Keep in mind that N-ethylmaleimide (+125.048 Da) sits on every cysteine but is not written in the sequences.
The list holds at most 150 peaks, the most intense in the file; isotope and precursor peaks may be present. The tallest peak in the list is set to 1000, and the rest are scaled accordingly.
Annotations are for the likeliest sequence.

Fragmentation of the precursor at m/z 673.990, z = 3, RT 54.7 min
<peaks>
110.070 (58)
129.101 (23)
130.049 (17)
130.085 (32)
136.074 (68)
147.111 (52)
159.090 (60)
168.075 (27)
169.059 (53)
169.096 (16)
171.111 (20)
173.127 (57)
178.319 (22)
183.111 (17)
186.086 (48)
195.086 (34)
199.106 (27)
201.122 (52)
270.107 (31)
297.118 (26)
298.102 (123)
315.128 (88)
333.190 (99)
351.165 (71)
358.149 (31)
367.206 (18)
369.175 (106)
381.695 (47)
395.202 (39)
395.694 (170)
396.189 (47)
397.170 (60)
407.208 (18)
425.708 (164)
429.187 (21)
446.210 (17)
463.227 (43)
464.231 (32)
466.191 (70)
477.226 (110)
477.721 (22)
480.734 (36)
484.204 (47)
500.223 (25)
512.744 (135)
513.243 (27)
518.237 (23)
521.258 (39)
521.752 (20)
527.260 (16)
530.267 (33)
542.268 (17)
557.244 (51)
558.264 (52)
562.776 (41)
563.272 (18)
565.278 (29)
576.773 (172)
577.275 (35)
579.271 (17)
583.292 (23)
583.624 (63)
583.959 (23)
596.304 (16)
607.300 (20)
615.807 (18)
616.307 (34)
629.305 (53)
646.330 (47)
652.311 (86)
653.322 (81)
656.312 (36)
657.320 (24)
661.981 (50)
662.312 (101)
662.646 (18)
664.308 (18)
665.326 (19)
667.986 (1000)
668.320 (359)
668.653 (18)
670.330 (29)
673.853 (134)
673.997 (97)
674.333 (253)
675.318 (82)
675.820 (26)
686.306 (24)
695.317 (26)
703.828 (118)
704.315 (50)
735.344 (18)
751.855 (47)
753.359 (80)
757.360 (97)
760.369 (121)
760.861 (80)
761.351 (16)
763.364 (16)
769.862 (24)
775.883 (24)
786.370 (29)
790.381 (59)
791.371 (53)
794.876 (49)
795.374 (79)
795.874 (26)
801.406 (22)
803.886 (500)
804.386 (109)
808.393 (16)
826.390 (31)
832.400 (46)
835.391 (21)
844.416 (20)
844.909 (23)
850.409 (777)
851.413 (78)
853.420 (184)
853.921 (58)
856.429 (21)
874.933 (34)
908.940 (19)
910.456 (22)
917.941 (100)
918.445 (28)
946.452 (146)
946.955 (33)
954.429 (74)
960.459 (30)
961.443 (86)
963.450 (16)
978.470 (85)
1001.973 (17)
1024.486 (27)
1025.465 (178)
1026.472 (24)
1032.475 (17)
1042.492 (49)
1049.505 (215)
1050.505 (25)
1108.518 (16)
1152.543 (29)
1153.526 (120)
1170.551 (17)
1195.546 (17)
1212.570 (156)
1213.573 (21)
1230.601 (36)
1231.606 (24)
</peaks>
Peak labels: y(1) +K (147.111), y(2) +W (333.190), y(4) +TM (565.278), y(5) +S (652.311), y(6) +T (753.359), y(7) +P (850.409), y(7)^2+ (425.708), y(8) +Q (978.470), y(9) +A (1049.505), y(10) +Y (1212.570), y(12)^2+ +GH (703.828), y(13)^2+ +L (760.369), y(14)^2+ +S (803.886), y(15)^2+ +V (853.420), y(16)^2+ +E (917.941), y(17)^2+ +G (946.452), b(2) +QG (186.086), b(3) +E (315.128), b(8) (808.393), b(10) +YA (1042.492), b(10)^2+ (521.752), b(11) +Q (1170.551), y(1)-H2O (129.101), y(1)-NH3 (130.085), y(6)-H2O (735.344), y(7)-H2O (832.400), y(8)-H2O (960.459), y(8)-NH3 (961.443), y(8)-H2O^2+ (480.734), y(9)-NH3 (1032.475), y(10)-NH3 (1195.546), y(12)-NH3^2+ (695.317), y(13)-NH3^2+ (751.855), y(14)-H2O^2+ (794.876), y(14)-NH3^2+ (795.374), y(15)-H2O^2+ (844.416), y(15)-NH3^2+ (844.909), y(16)-H2O^2+ (908.940), b(2)-H2O (168.075), b(2)-NH3 (169.059), b(3)-H2O (297.118), b(3)-NH3 (298.102), b(4)-H2O (396.189), b(4)-NH3 (397.170), b(5)-NH3 (484.204), b(6)-H2O (596.304), b(7)-H2O (653.322), b(8)-H2O (790.381), b(8)-NH3 (791.371), b(8)-H2O^2+ (395.694), b(9)-NH3 (954.429), b(9)-H2O^2+ (477.226), b(9)-NH3^2+ (477.721), b(10)-H2O (1024.486), b(10)-NH3 (1025.465), b(10)-H2O^2+ (512.744), b(11)-H2O (1152.543), b(11)-NH3 (1153.526), b(11)-H2O^2+ (576.773), b(15)-H2O^2+ (769.862), precursor-H2O^3+ (667.986), internal LG (171.111), internal SL-CO (173.127), internal SL-H2O (183.111), internal GH (195.086), internal PT (199.106), internal SL (201.122), internal GHY (358.149), internal SLGH (395.202), internal GHYA (429.187), internal HYAQ (500.223), imm(H) (110.070), imm(Y) (136.074), imm(W) (159.090), b(10)-H2O^2+ isotope (513.243), b(11)-H2O^2+ isotope (577.275), precursor-H2O^3+ isotope (668.320), precursor-H2O^3+ 2nd isotope (668.653), y(14)-NH3^2+ isotope (795.874), y(14)^2+ isotope (804.386), y(7) isotope (851.413), y(15)^2+ isotope (853.921), y(16)^2+ isotope (918.445), y(17)^2+ isotope (946.955), b(10)-NH3 isotope (1026.472), y(9) isotope (1050.505), y(10) isotope (1213.573)
Suggested sequence: QGEVSLGHYAQPTSTMWK
Confidence: very high, 99%
Modifications: none
Elemental formula: C89H134N24O28S
Theoretical neutral mass: 2018.9520 Da
Explained intensity: 75%
Backbone bonds with an ion: 15 of 17
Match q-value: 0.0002
Measured neutral mass: 2018.948 Da

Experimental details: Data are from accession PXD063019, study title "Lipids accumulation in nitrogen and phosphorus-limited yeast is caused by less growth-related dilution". Organisms in this study: Yarrowia lipolytica and Rhodotorula toruloides. Sample conditions: strain: IFO0880; material: cells; method: label-free data-dependent acquisition, Orbitrap Fusion Lumos. Peptides were generated by digestion with trypsin. Acquired with HCD fragmentation.